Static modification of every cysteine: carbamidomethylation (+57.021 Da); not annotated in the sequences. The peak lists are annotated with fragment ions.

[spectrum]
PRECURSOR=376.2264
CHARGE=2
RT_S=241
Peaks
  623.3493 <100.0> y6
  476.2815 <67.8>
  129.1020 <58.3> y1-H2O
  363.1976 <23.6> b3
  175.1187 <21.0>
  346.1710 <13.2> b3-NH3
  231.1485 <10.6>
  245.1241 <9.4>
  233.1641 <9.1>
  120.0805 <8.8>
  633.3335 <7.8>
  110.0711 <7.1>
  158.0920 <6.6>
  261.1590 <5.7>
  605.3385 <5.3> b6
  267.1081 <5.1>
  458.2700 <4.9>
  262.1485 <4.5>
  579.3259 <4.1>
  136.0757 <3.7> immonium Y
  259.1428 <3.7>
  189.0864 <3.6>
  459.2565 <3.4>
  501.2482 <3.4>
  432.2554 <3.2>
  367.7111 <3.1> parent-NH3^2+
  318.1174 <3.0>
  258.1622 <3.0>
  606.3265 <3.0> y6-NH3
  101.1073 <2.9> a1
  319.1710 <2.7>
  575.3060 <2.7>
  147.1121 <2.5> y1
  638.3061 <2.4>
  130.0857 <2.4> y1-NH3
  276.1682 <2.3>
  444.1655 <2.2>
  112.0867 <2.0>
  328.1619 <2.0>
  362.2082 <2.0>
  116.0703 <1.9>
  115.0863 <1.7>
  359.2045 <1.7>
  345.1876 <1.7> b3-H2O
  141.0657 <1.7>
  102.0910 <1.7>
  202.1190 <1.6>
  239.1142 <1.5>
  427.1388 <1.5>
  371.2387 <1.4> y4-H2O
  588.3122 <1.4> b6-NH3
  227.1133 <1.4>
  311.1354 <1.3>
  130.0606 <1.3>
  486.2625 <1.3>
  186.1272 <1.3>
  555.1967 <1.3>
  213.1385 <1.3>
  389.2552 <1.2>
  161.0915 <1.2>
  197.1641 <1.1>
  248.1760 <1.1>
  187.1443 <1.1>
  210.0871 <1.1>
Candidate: KAYGKGK
Confidence: 0.70
Close rivals: none of these, probability 0.30
Measured neutral mass: 750.438 Da

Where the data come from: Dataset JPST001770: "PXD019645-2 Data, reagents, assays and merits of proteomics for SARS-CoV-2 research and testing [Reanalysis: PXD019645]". The proteins underwent trypsin digestion. MS/MS acquired on Orbitrap Fusion Lumos.